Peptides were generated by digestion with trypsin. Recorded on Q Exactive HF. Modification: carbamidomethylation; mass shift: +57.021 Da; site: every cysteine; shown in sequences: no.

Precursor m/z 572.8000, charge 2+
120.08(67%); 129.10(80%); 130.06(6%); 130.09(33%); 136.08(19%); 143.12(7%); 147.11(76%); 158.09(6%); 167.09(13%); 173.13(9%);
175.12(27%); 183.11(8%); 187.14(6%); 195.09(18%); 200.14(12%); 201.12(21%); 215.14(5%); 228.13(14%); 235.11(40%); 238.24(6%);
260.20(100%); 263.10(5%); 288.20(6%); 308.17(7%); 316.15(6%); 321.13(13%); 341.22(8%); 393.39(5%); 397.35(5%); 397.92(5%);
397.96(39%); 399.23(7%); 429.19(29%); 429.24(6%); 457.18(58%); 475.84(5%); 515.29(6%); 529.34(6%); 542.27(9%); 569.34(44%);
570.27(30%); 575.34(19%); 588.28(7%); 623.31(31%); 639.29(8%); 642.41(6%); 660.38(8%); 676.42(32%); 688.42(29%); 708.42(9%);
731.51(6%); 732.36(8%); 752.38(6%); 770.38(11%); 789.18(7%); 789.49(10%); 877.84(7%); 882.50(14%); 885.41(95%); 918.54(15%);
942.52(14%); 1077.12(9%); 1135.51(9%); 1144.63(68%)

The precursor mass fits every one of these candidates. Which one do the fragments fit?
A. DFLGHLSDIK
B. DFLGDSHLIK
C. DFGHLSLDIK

Selected: C, DFGHLSLDIK. Totals of matched b and y ions: 9 for A, 6 for B and 11 for C.

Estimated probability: 99%
Annotation: imm. F at 120.08; y1-H2O+ at 129.10; y1-NH3+ at 130.09; y1+ at 147.11; GH-CO internal at 167.09; LS-CO internal at 173.13; LS-H2O internal at 183.11; GH internal at 195.09; LS internal at 201.12; a2+ at 235.11; y2+ at 260.20; b2+ at 263.10; GHL internal at 308.17; SLD internal at 316.15; a4+ at 429.19; LSLD internal at 429.24; b4+ at 457.18; y9++ at 515.29; a5+ at 542.27; b5+ at 570.27; y5+ at 575.34; b6-H2O+ at 639.29; y6+ at 688.42; b7-H2O+ at 752.38; b7+ at 770.38; y8+ at 882.50; b8+ at 885.41